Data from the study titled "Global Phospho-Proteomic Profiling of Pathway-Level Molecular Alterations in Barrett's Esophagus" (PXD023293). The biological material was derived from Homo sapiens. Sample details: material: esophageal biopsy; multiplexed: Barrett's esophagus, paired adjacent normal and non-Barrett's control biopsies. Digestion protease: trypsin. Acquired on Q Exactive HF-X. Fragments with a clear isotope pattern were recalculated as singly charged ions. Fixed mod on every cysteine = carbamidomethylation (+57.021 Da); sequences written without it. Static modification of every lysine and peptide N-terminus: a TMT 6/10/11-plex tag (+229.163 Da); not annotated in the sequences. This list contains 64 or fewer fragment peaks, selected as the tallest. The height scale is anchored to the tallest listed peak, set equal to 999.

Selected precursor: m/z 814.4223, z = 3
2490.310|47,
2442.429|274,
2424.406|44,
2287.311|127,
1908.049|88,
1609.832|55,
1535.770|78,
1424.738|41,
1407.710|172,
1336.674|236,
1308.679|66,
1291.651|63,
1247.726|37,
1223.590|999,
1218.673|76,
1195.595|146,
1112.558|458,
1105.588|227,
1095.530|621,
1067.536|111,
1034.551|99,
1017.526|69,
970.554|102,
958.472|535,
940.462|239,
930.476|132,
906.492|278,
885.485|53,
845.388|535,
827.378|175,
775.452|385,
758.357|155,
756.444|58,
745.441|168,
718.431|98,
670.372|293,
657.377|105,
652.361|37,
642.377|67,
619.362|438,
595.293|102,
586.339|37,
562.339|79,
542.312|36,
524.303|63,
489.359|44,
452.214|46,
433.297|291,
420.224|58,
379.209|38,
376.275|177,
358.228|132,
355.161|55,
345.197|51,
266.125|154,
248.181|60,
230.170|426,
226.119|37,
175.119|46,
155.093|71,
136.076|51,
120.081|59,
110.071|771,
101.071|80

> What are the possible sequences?
DSYYSIHQIAQMGVGEGK (0.99)

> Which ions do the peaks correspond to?
b8 = 1223.590, immonium H = 110.071, b7 = 1095.530, b5 = 845.388, b6 = 958.472, y4 = 619.362, cleaved tag = 230.170, y6 = 775.452, y2 = 433.297, y7 = 906.492, b15 2+ = 940.462, b9 = 1336.674, y9 = 1105.588, y1 = 376.275, b5-H2O = 827.378, b10 = 1407.710, b4 = 758.357, int(HQ) = 266.125, a8 = 1195.595, a6 = 930.476, a7 = 1067.536, b3 = 595.293, y8 = 1034.551, y5 = 718.431, immonium Q = 101.071, y3 = 562.339, b11 = 1535.770, y10 = 1218.673, y8-NH3 = 1017.526, a9 = 1308.679, b1 = 345.197, immonium Y = 136.076, int(IHQ) = 379.209